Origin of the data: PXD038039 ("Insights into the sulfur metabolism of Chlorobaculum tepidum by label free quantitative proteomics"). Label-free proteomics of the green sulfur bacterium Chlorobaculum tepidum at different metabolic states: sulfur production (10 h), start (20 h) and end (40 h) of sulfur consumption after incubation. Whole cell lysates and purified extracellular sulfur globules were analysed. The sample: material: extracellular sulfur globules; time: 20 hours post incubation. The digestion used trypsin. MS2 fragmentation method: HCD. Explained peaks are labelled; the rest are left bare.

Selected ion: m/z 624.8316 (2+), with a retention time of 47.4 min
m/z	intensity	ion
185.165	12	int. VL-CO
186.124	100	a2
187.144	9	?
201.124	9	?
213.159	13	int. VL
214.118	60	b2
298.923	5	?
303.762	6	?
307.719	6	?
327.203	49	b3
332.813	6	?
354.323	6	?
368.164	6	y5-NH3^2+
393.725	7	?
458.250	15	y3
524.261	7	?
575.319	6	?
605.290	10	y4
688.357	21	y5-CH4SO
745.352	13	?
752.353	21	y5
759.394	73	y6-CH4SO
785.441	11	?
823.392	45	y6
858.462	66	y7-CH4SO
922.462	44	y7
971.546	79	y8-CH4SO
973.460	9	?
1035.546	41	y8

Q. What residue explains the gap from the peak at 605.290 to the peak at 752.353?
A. Taking the difference yields 147.063, in agreement with phenylalanine (F), residue mass 147.068.

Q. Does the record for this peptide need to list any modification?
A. Yes. Modification(s): oxidation on M7.

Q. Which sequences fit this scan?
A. {"NVLVAFM(+15.99)PWR": "99%"}

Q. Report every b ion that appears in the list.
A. b2 and b3.

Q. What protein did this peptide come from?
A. DNA-directed RNA polymerase subunit beta (rpoB, Q8KG15), residues 793 to 802.

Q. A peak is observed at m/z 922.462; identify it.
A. The ion observed at m/z 922.462 is y7. It represents the last 7 residues (VAFMPWR), charge 1+.

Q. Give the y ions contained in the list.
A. y3, y4, y5, y6, y7 and y8.